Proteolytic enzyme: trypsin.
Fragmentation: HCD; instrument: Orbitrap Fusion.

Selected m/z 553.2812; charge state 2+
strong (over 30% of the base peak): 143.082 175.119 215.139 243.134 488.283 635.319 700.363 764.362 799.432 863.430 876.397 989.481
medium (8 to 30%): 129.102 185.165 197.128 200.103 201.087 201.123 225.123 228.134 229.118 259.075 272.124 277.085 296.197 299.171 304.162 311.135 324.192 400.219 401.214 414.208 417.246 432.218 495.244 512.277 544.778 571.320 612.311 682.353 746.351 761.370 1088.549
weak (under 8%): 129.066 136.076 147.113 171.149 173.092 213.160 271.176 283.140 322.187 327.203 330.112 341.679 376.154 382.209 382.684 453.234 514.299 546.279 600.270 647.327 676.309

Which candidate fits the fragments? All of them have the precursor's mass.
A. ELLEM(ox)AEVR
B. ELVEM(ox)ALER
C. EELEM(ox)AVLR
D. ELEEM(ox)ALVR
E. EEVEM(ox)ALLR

Choose B, ELVEM(ox)ALER. Counting the matched b and y ions gives 4 for A, 10 for B, 1 for C, 4 for D and 1 for E.

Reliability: 0.99
What each peak is: 764.362 y6 | 215.139 a2 | 700.363 y6-CH4SO | 863.430 y7 | 243.134 b2 | 488.283 y4 | 635.319 y5 | 799.432 y7-CH4SO | 175.119 y1 | 571.320 y5-CH4SO | 304.162 y2 | 229.118 VE internal | 417.246 y3 | 746.351 y6-H2O | 225.123 b2-H2O | 185.165 LV-CO internal | 324.192 b3-H2O | 201.123 VE-CO internal | 400.219 y3-NH3 | 277.085 EM(ox) internal | 432.218 y7 2+ | 259.075 EM(ox)-H2O internal | 376.154 VEM(ox) internal | 453.234 b4-H2O | 382.684 y6 2+ | 600.270 b5-H2O | 213.160 LV internal